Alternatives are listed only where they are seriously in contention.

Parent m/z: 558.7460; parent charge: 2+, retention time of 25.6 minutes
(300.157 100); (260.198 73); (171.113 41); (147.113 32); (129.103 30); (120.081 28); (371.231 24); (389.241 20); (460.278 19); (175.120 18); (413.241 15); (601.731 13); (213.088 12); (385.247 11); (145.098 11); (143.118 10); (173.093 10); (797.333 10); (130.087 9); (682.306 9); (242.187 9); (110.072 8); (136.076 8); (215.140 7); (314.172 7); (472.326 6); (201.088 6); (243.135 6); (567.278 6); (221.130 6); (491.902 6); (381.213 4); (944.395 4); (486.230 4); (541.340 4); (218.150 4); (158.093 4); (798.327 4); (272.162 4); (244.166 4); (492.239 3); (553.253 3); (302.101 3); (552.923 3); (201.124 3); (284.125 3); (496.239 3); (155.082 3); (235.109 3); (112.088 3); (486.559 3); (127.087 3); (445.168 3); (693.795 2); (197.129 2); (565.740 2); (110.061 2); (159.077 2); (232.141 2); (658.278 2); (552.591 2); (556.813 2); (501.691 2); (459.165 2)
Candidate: ATFDN(+0.98)ADYAK [confident, 99%]
Modified residues: deamidation on N5
Formula: C49H69N11O19
Calculated mass: 1115.4771 Da
Precursor error: +0.3 ppm
Precursor neutral mass: 1115.477 Da
Matched peaks: {"y1": 147.113, "y2": 218.150, "y3": 381.213, "y4": 496.239, "y5": 567.278, "y6": 682.306, "y7": 797.333, "y8": 944.395, "b2": 173.093, "y1-H2O": 129.103, "y1-NH3": 130.087, "y2-NH3": 201.124, "b2-H2O": 155.082, "a2": 145.098, "internal-DN(+0.98)A": 302.101, "F immonium": 120.081, "Y immonium": 136.076}

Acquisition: The digestion used trypsin. Frag. method: HCD.